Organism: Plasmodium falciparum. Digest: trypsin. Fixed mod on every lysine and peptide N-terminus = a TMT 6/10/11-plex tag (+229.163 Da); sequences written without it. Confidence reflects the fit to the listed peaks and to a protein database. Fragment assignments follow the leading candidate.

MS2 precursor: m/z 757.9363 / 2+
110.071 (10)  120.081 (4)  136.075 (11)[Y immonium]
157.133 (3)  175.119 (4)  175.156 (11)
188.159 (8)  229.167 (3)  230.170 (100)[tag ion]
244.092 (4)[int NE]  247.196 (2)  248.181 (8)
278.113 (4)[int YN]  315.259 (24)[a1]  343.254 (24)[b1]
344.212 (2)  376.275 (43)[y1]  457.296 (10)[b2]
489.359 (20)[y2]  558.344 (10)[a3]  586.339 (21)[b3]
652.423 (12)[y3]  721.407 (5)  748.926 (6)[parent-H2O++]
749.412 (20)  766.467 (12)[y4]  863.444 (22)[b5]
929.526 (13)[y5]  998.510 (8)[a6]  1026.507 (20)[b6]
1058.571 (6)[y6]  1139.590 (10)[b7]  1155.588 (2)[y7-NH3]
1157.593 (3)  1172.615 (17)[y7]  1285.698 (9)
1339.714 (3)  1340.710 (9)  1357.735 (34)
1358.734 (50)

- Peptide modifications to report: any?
  No, none.

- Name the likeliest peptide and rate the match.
    INEYNYLK, probability 99%

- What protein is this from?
  TOG domain-containing protein (PF3D7_1322200, A0A5K1K9E8), residues 2574 to 2581.

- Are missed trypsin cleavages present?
  No missed sites.